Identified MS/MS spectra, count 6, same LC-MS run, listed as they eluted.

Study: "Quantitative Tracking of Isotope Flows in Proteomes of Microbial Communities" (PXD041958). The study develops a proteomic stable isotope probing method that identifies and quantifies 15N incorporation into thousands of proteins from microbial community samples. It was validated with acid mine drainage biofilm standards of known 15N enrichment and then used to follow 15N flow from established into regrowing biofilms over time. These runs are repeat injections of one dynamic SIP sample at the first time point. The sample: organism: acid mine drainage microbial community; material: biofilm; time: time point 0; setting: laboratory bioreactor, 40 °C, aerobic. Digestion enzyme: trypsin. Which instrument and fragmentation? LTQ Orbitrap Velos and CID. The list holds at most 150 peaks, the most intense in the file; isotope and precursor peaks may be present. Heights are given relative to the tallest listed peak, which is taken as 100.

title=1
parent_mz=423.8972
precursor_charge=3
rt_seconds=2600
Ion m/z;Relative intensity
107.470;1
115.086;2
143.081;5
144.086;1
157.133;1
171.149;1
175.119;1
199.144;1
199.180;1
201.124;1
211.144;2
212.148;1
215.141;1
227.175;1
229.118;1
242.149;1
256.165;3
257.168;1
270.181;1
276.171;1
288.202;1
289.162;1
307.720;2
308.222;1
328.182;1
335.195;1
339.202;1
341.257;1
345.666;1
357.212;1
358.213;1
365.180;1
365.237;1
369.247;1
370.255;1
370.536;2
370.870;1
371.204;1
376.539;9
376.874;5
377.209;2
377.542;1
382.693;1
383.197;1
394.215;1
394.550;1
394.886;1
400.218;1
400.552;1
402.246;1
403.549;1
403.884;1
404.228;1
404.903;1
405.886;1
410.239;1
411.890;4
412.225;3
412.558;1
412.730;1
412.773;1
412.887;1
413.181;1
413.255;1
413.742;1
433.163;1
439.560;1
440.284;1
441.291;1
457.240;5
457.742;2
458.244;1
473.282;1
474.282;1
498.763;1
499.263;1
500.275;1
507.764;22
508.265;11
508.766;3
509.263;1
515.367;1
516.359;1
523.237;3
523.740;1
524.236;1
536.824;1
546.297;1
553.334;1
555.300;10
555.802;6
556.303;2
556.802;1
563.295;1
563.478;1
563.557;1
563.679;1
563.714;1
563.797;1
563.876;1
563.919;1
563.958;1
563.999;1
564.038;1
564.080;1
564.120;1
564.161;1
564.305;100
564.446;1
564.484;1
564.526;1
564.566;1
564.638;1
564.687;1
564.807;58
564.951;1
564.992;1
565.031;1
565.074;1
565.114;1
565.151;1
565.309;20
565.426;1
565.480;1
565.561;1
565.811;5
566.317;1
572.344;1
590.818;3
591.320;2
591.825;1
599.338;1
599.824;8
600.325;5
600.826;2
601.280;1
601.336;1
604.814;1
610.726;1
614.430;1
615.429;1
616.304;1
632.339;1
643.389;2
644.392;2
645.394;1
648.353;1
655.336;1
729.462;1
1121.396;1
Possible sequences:
1) AALTALQTESHK: 90%
Monoisotopic mass: 1268.6725 Da
Precursor mass error: -2.1 ppm
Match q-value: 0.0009
Peak identities: [(115.086, "a_2"), (143.081, "b_2"), (144.086, "b_2 isotope"), (242.149, "internal LQ"), (256.165, "b_3"), (257.168, "b_3 isotope"), (339.202, "b_4-H2O"), (357.212, "b_4"), (358.213, "b_4 isotope"), (365.180, "y_6 2+"), (376.539, "y_10 3+"), (376.874, "y_10 3+ isotope"), (377.209, "y_10 3+ 2nd isotope"), (377.542, "y_10 3+ 3rd isotope"), (400.218, "y_11 3+"), (400.552, "y_11 3+ isotope"), (410.239, "b_5-H2O"), (457.240, "y_8 2+"), (457.742, "y_8 2+ isotope"), (458.244, "y_8 2+ 2nd isotope"), (498.763, "y_9-H2O 2+"), (499.263, "y_9-H2O 2+ isotope"), (507.764, "y_9 2+"), (508.265, "y_9 2+ isotope"), (508.766, "y_9 2+ 2nd isotope"), (509.263, "y_9 2+ 3rd isotope"), (555.300, "y_10-H2O 2+"), (555.802, "y_10-H2O 2+ isotope"), (556.303, "y_10-H2O 2+ 2nd isotope"), (556.802, "y_10-H2O 2+ 3rd isotope"), (564.305, "y_10 2+"), (590.818, "y_11-H2O 2+"), (591.320, "y_11-H2O 2+ isotope"), (591.825, "y_11-H2O 2+ 2nd isotope"), (599.824, "y_11 2+"), (600.325, "y_11 2+ isotope"), (600.826, "y_11 2+ 2nd isotope")]

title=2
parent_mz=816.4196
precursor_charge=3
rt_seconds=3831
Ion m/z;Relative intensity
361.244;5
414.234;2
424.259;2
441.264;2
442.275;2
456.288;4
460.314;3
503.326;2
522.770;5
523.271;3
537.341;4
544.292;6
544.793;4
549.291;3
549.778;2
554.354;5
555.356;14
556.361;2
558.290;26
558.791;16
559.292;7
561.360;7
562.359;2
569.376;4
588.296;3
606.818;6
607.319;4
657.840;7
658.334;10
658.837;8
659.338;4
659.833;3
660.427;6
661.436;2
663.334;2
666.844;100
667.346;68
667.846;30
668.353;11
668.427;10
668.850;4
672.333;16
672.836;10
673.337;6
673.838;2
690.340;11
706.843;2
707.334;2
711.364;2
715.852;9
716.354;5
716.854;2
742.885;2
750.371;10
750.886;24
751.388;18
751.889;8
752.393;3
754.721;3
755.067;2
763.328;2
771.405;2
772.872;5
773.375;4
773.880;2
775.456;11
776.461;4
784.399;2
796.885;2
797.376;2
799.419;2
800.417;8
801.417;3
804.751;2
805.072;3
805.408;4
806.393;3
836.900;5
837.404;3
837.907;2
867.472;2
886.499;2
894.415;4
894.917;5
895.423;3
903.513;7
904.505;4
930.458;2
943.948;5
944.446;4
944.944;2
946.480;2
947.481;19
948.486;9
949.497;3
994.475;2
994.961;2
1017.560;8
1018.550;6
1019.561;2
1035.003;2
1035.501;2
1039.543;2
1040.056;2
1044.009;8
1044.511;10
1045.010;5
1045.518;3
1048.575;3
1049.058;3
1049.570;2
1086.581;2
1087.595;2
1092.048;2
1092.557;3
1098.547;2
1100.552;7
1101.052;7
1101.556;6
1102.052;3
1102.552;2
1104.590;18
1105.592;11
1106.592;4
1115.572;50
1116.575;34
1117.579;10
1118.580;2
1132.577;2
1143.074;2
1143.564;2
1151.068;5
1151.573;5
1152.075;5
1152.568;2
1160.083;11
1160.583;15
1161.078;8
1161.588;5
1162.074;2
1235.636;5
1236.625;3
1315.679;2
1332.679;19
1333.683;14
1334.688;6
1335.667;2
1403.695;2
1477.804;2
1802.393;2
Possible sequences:
1) KGVEKEEFPAPMSNQDVTVLTK: 99%
Monoisotopic mass: 2446.2414 Da
Precursor mass error: -1.8 ppm
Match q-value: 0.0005
Peak identities: [(361.244, "y_3"), (414.234, "b_4"), (460.314, "y_4"), (522.770, "b_9 2+"), (523.271, "b_9 2+ isotope"), (549.291, "b_10-H2O 2+"), (549.778, "b_10-NH3 2+"), (558.290, "b_10 2+"), (558.791, "b_10 2+ isotope"), (559.292, "b_10 2+ 2nd isotope"), (561.360, "y_5"), (562.359, "y_5 isotope"), (606.818, "b_11 2+"), (607.319, "b_11 2+ isotope"), (657.840, "y_12-H2O 2+"), (658.334, "y_12-NH3 2+"), (658.837, "y_12-NH3 2+ isotope"), (659.338, "y_12-NH3 2+ 2nd isotope"), (660.427, "y_6"), (661.436, "y_6 isotope"), (663.334, "b_12-H2O 2+"), (666.844, "y_12 2+"), (667.346, "y_12 2+ isotope"), (667.846, "y_12 2+ 2nd isotope"), (668.353, "y_12 2+ 3rd isotope"), (672.333, "b_12 2+"), (672.836, "b_12 2+ isotope"), (673.337, "b_12 2+ 2nd isotope"), (673.838, "b_12 2+ 3rd isotope"), (706.843, "b_13-H2O 2+"), (707.334, "b_13-NH3 2+"), (715.852, "b_13 2+"), (716.354, "b_13 2+ isotope"), (716.854, "b_13 2+ 2nd isotope"), (750.886, "y_14 2+"), (751.388, "y_14 2+ isotope"), (751.889, "y_14 2+ 2nd isotope"), (752.393, "y_14 2+ 3rd isotope"), (772.872, "b_14 2+"), (773.375, "b_14 2+ isotope"), (773.880, "b_14 2+ 2nd isotope"), (775.456, "y_7"), (776.461, "y_7 isotope"), (800.417, "b_7"), (801.417, "b_7 isotope"), (836.900, "b_15 2+"), (837.404, "b_15 2+ isotope"), (837.907, "b_15 2+ 2nd isotope"), (894.415, "b_16 2+"), (894.917, "b_16 2+ isotope"), (895.423, "b_16 2+ 2nd isotope"), (903.513, "y_8"), (930.458, "b_8-NH3"), (943.948, "b_17 2+"), (944.446, "b_17 2+ isotope"), (944.944, "b_17 2+ 2nd isotope"), (947.481, "b_8"), (948.486, "b_8 isotope"), (949.497, "b_8 2nd isotope"), (994.475, "b_18 2+"), (1017.560, "y_9"), (1035.003, "b_19-H2O 2+"), (1035.501, "b_19-H2O 2+ isotope"), (1044.009, "b_19 2+"), (1044.511, "b_19 2+ isotope"), (1045.010, "b_19 2+ 2nd isotope"), (1045.518, "b_19 2+ 3rd isotope"), (1086.581, "y_10-H2O"), (1092.048, "b_20-NH3 2+"), (1092.557, "b_20-NH3 2+ isotope"), (1098.547, "b_10-NH3"), (1100.552, "b_20 2+"), (1101.052, "b_20 2+ isotope"), (1101.556, "b_20 2+ 2nd isotope"), (1102.052, "b_20 2+ 3rd isotope"), (1104.590, "y_10"), (1105.592, "y_10 isotope"), (1106.592, "y_10 2nd isotope"), (1115.572, "b_10"), (1116.575, "b_10 isotope"), (1117.579, "b_10 2nd isotope"), (1118.580, "b_10 3rd isotope"), (1151.068, "b_21 2+"), (1151.573, "b_21 2+ isotope"), (1152.075, "b_21 2+ 2nd isotope"), (1152.568, "b_21 2+ 3rd isotope"), (1160.083, "y_21 2+"), (1160.583, "y_21 2+ isotope"), (1161.078, "y_21 2+ 2nd isotope"), (1161.588, "y_21 2+ 3rd isotope"), (1235.636, "y_11"), (1332.679, "y_12"), (1333.683, "y_12 isotope"), (1334.688, "y_12 2nd isotope")]

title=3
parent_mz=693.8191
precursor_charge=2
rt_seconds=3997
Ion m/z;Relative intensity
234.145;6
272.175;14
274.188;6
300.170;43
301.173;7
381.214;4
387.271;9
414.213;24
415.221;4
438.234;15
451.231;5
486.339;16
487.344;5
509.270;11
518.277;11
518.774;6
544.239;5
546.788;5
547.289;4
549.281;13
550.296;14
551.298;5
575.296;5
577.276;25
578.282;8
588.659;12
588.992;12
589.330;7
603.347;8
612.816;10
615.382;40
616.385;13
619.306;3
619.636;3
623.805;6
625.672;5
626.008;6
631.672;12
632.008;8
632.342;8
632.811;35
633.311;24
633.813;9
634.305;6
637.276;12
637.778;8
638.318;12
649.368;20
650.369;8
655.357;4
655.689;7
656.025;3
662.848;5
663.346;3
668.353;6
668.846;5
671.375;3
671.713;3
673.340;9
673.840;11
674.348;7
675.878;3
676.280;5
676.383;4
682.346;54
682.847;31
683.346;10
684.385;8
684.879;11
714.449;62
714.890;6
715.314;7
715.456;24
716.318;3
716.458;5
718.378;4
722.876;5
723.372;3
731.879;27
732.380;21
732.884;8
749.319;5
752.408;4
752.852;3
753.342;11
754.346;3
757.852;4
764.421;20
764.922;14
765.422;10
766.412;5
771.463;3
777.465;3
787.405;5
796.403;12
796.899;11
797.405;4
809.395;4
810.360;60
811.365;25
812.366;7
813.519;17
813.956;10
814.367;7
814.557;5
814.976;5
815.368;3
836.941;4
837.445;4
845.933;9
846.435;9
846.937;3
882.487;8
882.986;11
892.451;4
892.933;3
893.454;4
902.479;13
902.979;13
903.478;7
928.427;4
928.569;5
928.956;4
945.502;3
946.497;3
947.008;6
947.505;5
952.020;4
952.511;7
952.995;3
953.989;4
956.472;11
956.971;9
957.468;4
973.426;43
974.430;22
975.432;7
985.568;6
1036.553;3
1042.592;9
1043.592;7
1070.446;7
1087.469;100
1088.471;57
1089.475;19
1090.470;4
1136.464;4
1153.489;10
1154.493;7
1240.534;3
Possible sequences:
1) LWNYGDEAGFSK: 99%
Monoisotopic mass: 1385.6252 Da
Precursor mass error: -1.1 ppm
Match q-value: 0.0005
Peak identities: [(234.145, "y_2"), (272.175, "a_2"), (300.170, "b_2"), (301.173, "b_2 isotope"), (381.214, "y_3"), (414.213, "b_3"), (438.234, "y_4"), (509.270, "y_5"), (544.239, "y_10 2+"), (549.281, "a_4"), (577.276, "b_4"), (578.282, "b_4 isotope"), (634.305, "b_5"), (637.276, "y_11 2+"), (637.778, "y_11 2+ isotope"), (638.318, "y_6"), (749.319, "b_6"), (753.342, "y_7"), (754.346, "y_7 isotope"), (810.360, "y_8"), (811.365, "y_8 isotope"), (812.366, "y_8 2nd isotope"), (973.426, "y_9"), (974.430, "y_9 isotope"), (975.432, "y_9 2nd isotope"), (1070.446, "y_10-NH3"), (1087.469, "y_10"), (1088.471, "y_10 isotope"), (1089.475, "y_10 2nd isotope"), (1090.470, "y_10 3rd isotope"), (1136.464, "b_10-NH3"), (1153.489, "b_10"), (1154.493, "b_10 isotope"), (1240.534, "b_11")]

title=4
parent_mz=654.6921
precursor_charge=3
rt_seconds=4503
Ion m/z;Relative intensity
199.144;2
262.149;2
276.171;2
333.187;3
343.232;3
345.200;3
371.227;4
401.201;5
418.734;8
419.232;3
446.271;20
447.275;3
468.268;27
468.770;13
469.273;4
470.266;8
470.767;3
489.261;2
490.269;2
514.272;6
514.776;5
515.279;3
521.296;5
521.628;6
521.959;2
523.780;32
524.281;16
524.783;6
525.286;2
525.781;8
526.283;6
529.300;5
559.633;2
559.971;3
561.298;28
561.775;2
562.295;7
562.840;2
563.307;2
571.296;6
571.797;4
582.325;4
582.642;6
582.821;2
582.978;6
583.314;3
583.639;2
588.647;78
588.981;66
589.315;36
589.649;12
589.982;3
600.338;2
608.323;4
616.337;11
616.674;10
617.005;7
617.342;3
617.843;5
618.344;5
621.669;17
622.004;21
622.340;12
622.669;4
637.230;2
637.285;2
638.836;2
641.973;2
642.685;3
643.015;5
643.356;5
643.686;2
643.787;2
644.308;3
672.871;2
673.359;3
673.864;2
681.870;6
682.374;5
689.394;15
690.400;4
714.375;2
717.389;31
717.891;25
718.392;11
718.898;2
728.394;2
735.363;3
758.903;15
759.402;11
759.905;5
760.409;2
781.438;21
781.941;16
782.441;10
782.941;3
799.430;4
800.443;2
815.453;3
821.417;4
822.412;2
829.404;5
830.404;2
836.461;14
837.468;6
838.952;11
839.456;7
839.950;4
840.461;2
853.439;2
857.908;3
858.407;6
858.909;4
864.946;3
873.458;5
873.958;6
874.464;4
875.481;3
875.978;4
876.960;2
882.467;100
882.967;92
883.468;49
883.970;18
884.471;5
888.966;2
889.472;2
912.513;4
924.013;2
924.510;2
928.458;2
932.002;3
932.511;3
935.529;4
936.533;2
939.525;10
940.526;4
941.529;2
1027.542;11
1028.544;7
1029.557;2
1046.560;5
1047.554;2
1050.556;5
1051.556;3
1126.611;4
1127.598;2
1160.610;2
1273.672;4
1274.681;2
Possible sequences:
1) VVSDKAQAIDVFKDLASR: 99%
Monoisotopic mass: 1961.0582 Da
Precursor mass error: -1.9 ppm
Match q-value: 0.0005
Peak identities: [(199.144, "b_2"), (262.149, "y_2"), (276.171, "internal FK"), (333.187, "y_3"), (345.200, "y_6 2+"), (401.201, "b_4"), (418.734, "y_7 2+"), (419.232, "y_7 2+ isotope"), (446.271, "y_4"), (447.275, "y_4 isotope"), (468.268, "y_8 2+"), (468.770, "y_8 2+ isotope"), (469.273, "y_8 2+ 2nd isotope"), (490.269, "internal DVFK"), (514.272, "b_10 2+"), (514.776, "b_10 2+ isotope"), (515.279, "b_10 2+ 2nd isotope"), (525.781, "y_9 2+"), (526.283, "y_9 2+ isotope"), (529.300, "b_5"), (559.633, "y_15 3+"), (559.971, "y_15 3+ isotope"), (561.298, "y_5"), (582.325, "y_10 2+"), (582.821, "y_10 2+ isotope"), (588.647, "y_16 3+"), (588.981, "y_16 3+ isotope"), (589.315, "y_16 3+ 2nd isotope"), (589.649, "y_16 3+ 3rd isotope"), (600.338, "b_6"), (617.843, "y_11 2+"), (618.344, "y_11 2+ isotope"), (621.669, "y_17 3+"), (622.004, "y_17 3+ isotope"), (622.340, "y_17 3+ 2nd isotope"), (622.669, "y_17 3+ 3rd isotope"), (672.871, "y_12-H2O 2+"), (673.359, "y_12-NH3 2+"), (673.864, "y_12-NH3 2+ isotope"), (681.870, "y_12 2+"), (682.374, "y_12 2+ isotope"), (689.394, "y_6"), (690.400, "y_6 isotope"), (717.389, "y_13 2+"), (717.891, "y_13 2+ isotope"), (718.392, "y_13 2+ 2nd isotope"), (718.898, "y_13 2+ 3rd isotope"), (728.394, "b_7"), (758.903, "b_14 2+"), (759.402, "b_14 2+ isotope"), (759.905, "b_14 2+ 2nd isotope"), (760.409, "b_14 2+ 3rd isotope"), (781.438, "y_14 2+"), (781.941, "y_14 2+ isotope"), (782.441, "y_14 2+ 2nd isotope"), (782.941, "y_14 2+ 3rd isotope"), (799.430, "b_8"), (836.461, "y_7"), (837.468, "y_7 isotope"), (838.952, "y_15 2+"), (839.456, "y_15 2+ isotope"), (873.458, "y_16-H2O 2+"), (873.958, "y_16-NH3 2+"), (874.464, "y_16-NH3 2+ isotope"), (882.467, "y_16 2+"), (882.967, "y_16 2+ isotope"), (883.468, "y_16 2+ 2nd isotope"), (883.970, "y_16 2+ 3rd isotope"), (912.513, "b_9"), (932.002, "y_17 2+"), (932.511, "y_17 2+ isotope"), (935.529, "y_8"), (936.533, "y_8 isotope"), (1027.542, "b_10"), (1028.544, "b_10 isotope"), (1050.556, "y_9"), (1051.556, "y_9 isotope"), (1126.611, "b_11"), (1273.672, "b_12"), (1274.681, "b_12 isotope")]

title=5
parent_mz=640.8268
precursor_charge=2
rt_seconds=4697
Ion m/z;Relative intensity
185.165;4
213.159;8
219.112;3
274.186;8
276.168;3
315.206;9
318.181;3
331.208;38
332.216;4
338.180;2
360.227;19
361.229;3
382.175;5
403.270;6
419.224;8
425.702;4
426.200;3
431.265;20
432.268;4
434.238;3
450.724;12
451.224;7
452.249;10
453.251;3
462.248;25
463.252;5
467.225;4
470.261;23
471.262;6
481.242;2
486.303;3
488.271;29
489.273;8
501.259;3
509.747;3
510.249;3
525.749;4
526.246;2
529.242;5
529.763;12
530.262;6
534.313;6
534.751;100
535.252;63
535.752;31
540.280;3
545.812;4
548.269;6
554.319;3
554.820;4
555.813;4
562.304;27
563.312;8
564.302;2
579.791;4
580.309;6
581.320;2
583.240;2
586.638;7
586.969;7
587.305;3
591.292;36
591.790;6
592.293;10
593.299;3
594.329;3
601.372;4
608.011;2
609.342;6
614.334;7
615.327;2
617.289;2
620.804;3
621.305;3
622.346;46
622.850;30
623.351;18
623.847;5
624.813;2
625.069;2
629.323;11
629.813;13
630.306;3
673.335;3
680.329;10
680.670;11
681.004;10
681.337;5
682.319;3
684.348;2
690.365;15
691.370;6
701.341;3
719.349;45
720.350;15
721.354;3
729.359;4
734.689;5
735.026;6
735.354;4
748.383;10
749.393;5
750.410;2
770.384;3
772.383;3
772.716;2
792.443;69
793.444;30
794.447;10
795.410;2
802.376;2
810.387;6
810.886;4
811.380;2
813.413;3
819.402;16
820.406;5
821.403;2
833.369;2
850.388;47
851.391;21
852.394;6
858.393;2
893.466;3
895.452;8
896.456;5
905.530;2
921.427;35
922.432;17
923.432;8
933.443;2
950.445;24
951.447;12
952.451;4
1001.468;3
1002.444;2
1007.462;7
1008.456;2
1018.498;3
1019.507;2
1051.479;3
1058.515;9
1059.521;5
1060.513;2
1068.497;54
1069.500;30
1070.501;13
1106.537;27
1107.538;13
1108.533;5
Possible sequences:
1) VLFAMQEMGVR: 99%
Monoisotopic mass: 1279.6417 Da
Precursor mass error: -2.1 ppm
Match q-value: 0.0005
Peak identities: [(185.165, "a_2"), (213.159, "b_2"), (219.112, "internal FA"), (274.186, "y_2"), (331.208, "y_3"), (360.227, "b_3"), (361.229, "b_3 isotope"), (403.270, "a_4"), (425.702, "y_7 2+"), (426.200, "y_7 2+ isotope"), (431.265, "b_4"), (432.268, "b_4 isotope"), (462.248, "y_4"), (463.252, "y_4 isotope"), (525.749, "y_9-H2O 2+"), (534.313, "a_5"), (534.751, "y_9 2+"), (535.252, "y_9 2+ isotope"), (535.752, "y_9 2+ 2nd isotope"), (562.304, "b_5"), (563.312, "b_5 isotope"), (591.292, "y_5"), (592.293, "y_5 isotope"), (593.299, "y_5 2nd isotope"), (673.335, "b_6-NH3"), (690.365, "b_6"), (691.370, "b_6 isotope"), (701.341, "y_6-H2O"), (719.349, "y_6"), (720.350, "y_6 isotope"), (721.354, "y_6 2nd isotope"), (802.376, "b_7-NH3"), (819.402, "b_7"), (820.406, "b_7 isotope"), (821.403, "b_7 2nd isotope"), (833.369, "y_7-NH3"), (850.388, "y_7"), (851.391, "y_7 isotope"), (852.394, "y_7 2nd isotope"), (921.427, "y_8"), (922.432, "y_8 isotope"), (923.432, "y_8 2nd isotope"), (950.445, "b_8"), (951.447, "b_8 isotope"), (952.451, "b_8 2nd isotope"), (1007.462, "b_9"), (1008.456, "b_9 isotope"), (1068.497, "y_9"), (1069.500, "y_9 isotope"), (1070.501, "y_9 2nd isotope"), (1106.537, "b_10"), (1107.538, "b_10 isotope"), (1108.533, "b_10 2nd isotope")]

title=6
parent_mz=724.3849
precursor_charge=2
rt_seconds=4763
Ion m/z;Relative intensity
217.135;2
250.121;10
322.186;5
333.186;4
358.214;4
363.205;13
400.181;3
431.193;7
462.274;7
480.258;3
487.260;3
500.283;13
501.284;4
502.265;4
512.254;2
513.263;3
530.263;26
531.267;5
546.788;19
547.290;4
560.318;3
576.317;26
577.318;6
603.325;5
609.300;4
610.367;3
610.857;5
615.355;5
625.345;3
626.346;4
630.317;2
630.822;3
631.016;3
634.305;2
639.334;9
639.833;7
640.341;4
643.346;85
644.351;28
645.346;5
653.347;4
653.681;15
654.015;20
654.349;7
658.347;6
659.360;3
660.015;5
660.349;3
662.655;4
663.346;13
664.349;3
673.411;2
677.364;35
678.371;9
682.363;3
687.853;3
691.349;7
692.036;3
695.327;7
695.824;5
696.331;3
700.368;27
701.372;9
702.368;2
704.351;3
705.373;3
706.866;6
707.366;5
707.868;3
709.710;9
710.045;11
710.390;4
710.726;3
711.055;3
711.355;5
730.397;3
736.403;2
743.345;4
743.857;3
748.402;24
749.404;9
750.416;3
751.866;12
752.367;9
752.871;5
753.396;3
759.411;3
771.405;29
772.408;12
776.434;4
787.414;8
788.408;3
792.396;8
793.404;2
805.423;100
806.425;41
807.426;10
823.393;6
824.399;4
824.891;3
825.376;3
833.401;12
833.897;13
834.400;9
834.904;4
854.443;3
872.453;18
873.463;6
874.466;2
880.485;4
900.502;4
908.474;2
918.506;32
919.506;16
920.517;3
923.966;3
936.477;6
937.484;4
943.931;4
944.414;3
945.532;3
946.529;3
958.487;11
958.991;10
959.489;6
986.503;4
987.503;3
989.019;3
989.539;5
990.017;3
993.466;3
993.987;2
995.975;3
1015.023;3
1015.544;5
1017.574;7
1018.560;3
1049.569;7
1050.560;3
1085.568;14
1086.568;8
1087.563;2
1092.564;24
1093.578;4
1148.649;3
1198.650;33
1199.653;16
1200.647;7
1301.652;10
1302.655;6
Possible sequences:
1) AVMEVLGATNVLCK: 99%
Monoisotopic mass: 1446.7575 Da
Precursor mass error: -1.5 ppm
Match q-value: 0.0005
Peak identities: [(250.121, "y_2"), (363.205, "y_3"), (431.193, "b_4"), (462.274, "y_4"), (500.283, "y_10-H2O 2+"), (502.265, "a_5"), (512.254, "b_5-H2O"), (530.263, "b_5"), (531.267, "b_5 isotope"), (576.317, "y_5"), (577.318, "y_5 isotope"), (615.355, "a_6"), (630.822, "y_12-NH3 2+"), (639.334, "y_12 2+"), (639.833, "y_12 2+ isotope"), (643.346, "b_6"), (644.351, "b_6 isotope"), (659.360, "y_6-H2O"), (677.364, "y_6"), (678.371, "y_6 isotope"), (682.363, "b_7-H2O"), (700.368, "b_7"), (701.372, "b_7 isotope"), (730.397, "y_7-H2O"), (748.402, "y_7"), (749.404, "y_7 isotope"), (753.396, "b_8-H2O"), (771.405, "b_8"), (772.408, "b_8 isotope"), (787.414, "y_8-H2O"), (805.423, "y_8"), (806.425, "y_8 isotope"), (807.426, "y_8 2nd isotope"), (854.443, "b_9-H2O"), (872.453, "b_9"), (873.463, "b_9 isotope"), (874.466, "b_9 2nd isotope"), (900.502, "y_9-H2O"), (918.506, "y_9"), (919.506, "y_9 isotope"), (920.517, "y_9 2nd isotope"), (986.503, "b_10"), (987.503, "b_10 isotope"), (1017.574, "y_10"), (1085.568, "b_11"), (1086.568, "b_11 isotope"), (1087.563, "b_11 2nd isotope"), (1198.650, "b_12"), (1199.653, "b_12 isotope"), (1200.647, "b_12 2nd isotope"), (1301.652, "b_13"), (1302.655, "b_13 isotope")]